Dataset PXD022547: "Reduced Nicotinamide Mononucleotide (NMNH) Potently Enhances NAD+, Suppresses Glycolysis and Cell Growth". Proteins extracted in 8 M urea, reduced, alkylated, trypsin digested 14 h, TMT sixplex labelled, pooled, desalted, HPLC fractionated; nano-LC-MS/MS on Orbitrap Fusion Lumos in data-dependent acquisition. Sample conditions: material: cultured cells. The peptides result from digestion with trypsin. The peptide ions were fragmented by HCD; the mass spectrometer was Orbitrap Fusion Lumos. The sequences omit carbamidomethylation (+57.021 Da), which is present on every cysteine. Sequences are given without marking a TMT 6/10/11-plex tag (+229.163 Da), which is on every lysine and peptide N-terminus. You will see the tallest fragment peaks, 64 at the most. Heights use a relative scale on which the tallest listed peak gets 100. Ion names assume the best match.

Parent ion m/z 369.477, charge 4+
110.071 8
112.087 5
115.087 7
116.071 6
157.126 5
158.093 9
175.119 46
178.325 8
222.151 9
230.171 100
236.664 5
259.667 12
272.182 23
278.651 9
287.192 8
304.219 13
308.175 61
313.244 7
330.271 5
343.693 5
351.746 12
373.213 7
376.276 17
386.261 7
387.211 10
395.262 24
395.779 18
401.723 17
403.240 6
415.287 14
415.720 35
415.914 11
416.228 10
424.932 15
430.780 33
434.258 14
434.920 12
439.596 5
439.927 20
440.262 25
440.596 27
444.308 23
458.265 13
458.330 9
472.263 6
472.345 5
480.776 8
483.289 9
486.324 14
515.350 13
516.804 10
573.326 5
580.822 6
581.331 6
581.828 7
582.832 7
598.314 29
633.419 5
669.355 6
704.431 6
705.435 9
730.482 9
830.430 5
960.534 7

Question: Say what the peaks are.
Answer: 175.119 y1 +R, 351.746 y4^2 +GLK, 395.262 y5^2 +S, 430.780 y6^2 +A, 516.804 y8^2 +GD, 287.192 b1 +G, 222.151 b2^2 +R, 308.175 b4^2 +GD, 343.693 b5^2 +A, 387.211 b6^2 +S, 830.430 b7 +G, 415.720 b7^2, 472.263 b8^2 +L, 158.093 y1-NH3, 515.350 y2-NH3, 386.261 y5-H2O^2, 483.289 b3-NH3, 598.314 b4-NH3, 669.355 b5-NH3, 112.087 imm R-NH3, 230.171 intact tag

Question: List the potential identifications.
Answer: GRGDASGLKR (confidence 0.99)

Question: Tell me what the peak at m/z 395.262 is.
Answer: The peak at m/z 395.262 is assigned to y5^2, which represents the last 5 residues (SGLKR), charge 2+.

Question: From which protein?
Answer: Mitochondrial import receptor subunit TOM70 (TOMM70, O94826), residues 70 to 79.